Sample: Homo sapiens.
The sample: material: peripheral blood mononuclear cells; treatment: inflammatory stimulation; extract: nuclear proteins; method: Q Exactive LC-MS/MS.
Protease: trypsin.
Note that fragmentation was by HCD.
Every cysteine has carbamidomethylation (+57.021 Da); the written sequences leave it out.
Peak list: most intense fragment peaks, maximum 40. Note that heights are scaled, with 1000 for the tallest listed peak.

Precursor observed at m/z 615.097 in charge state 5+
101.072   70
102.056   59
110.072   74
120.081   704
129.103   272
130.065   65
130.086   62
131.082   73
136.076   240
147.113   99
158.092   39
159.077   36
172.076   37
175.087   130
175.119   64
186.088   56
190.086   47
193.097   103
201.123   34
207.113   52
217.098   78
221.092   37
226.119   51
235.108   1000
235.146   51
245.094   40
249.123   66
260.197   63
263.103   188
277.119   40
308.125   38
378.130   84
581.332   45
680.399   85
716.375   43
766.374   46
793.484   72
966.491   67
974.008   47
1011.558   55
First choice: DFDFESANAQFNKEEIDREFHNKLK
Confidence: 0.60
Other possibilities: none close
Annotated peaks: 101.07 (immonium Q), 102.06 (immonium E), 110.07 (immonium H), 120.08 (immonium F), 129.10 (y1-H2O), 130.09 (y1-NH3), 131.08 (internal SA-CO), 147.11 (y1), 158.09 (internal AN-CO), 159.08 (internal SA), 186.09 (internal AN), 235.11 (a2), 245.09 (b2-H2O), 249.12 (internal FE-CO), 260.20 (y2), 263.10 (b2), 277.12 (internal FE), 378.13 (b3), 974.01 (y15(2+))